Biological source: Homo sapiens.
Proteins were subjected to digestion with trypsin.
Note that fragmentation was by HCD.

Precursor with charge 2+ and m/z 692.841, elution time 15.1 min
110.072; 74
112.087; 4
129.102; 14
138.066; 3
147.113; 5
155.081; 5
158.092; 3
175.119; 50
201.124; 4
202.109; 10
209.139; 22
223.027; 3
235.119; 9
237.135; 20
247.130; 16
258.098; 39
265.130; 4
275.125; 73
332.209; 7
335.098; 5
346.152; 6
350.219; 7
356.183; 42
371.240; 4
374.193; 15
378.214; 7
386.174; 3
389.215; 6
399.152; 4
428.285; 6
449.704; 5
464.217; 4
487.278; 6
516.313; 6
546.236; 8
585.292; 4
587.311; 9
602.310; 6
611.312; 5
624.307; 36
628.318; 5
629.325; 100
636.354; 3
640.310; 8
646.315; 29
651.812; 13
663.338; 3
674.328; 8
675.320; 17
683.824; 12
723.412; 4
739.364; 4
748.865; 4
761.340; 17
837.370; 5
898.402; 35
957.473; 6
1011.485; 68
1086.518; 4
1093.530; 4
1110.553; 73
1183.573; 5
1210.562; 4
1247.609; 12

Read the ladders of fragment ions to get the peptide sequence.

The neutral mass is 1383.667 Da for the 2+ precursor at m/z 692.841.

y-ion series, C-terminus onward, starting at 19.018 (water plus a proton):
y1 175.119: +156.101 = R
y3 389.215: +214.096 = possibly D + V (order not shown)
y5 646.315: +257.100 = possibly A + W, or C(+57.02) + P, or E + Q (order not shown)
y6 761.340: +115.025 = D
y7 898.402: +137.062 = H
y8 1011.485: +113.083 = L/I
y9 1110.553: +99.068 = V
y10 1247.609: +137.056 = H
MH+ exceeds the last y ion by 137.07, corresponding to H

b ions read from the N-terminal end; the starting point is a proton (1.007):
b2 275.125: +274.118 = a gap consistent with H + H
b3 374.193: +99.068 = V
b4 487.278: +113.085 = L/I
b6 739.364: +252.086 = possibly D + H (order not shown)
b 1210.562: +471.198 = a stretch that the mass alone does not identify
Subtract the last b ion from the whole peptide (MH+, less water): 156.10 = R

From these steps alone: HHVLHD<257.100><214.096>R. Leu and Ile weigh the same, so both are written L.

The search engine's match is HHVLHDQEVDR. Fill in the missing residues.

QE accounts for the 257.100 gap (calc. 257.101).
VD accounts for the 214.096 gap (calc. 214.095).
Peptide mass: 1383.664 Da (calculated).

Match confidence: 0.99
Peak annotations: y1 (175.119), y3 (389.215), y5 (646.315), y6 (761.340), y7 (898.402), y7^2+ (449.704), y8 (1011.485), y9 (1110.553), y10 (1247.609), y10^2+ (624.307), b2 (275.125), b3 (374.193), b4 (487.278), b6 (739.364), b10 (1210.562), y1-17 (158.092), y9-17 (1093.530), b3-18 (356.183), a2 (247.130), int. HV-28 (209.139), int. HV (237.135), int. HVL (350.219), immonium H (110.072), immonium R-17 (112.087)